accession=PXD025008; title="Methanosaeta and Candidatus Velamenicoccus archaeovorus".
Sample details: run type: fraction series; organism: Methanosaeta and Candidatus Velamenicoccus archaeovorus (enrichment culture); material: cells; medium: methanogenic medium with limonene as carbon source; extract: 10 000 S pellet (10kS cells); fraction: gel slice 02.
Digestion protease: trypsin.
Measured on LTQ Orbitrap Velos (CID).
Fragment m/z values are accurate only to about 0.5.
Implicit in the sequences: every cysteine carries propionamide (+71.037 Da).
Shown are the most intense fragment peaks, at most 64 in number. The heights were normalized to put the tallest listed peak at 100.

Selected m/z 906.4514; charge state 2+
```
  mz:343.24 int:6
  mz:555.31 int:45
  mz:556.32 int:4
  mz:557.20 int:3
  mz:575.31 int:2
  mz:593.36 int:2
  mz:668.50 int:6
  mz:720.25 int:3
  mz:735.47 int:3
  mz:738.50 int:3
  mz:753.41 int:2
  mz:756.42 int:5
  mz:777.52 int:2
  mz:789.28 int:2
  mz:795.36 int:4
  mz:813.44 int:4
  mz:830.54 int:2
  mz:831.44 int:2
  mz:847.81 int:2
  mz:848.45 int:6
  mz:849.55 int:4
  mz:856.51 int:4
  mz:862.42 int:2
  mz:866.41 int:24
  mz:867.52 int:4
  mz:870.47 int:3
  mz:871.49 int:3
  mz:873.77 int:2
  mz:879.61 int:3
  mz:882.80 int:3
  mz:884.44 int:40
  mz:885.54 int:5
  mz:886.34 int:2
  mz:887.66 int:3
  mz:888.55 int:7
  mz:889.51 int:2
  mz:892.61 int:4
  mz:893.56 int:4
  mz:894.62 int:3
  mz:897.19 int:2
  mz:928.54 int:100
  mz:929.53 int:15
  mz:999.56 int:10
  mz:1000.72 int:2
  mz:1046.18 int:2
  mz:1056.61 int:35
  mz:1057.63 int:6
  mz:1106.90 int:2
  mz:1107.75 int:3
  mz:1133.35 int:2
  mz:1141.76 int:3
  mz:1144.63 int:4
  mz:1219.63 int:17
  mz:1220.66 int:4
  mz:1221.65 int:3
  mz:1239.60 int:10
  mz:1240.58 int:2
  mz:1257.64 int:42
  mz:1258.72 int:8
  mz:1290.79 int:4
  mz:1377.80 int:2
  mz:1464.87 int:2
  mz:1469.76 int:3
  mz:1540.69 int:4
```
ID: SFISSAYGAPYLPDAPR (confident)
Modifications: none
Monoisotopic mass: 1810.8890 Da
Matched intensity: 82%
Bonds covered: 11 of 16
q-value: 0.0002
Measured neutral mass: 1810.888 Da
Residues whose order the peaks leave open: S1-I3, P13-D14, P16-R17
Labelled peaks: 343.24 y3, 555.31 y5, 668.50 y6, 831.44 y7, 928.54 y8, 999.56 y9, 1056.61 y10, 1219.63 y11, 1290.79 y12, 1464.87 y14, 593.36 b6, 756.42 b7, 884.44 b9, 1144.63 b11, 1257.64 b12, 1469.76 b14, 1540.69 b15, 575.31 b6-H2O, 738.50 b7-H2O, 795.36 b8-H2O, 866.41 b9-H2O, 1239.60 b12-H2O, 856.51 a9, 556.32 y5 13C, 867.52 b9-H2O 13C, 885.54 b9 13C, 929.53 y8 13C, 1000.72 y9 13C, 1057.63 y10 13C, 1220.66 y11 13C, 1240.58 b12-H2O 13C, 1258.72 b12 13C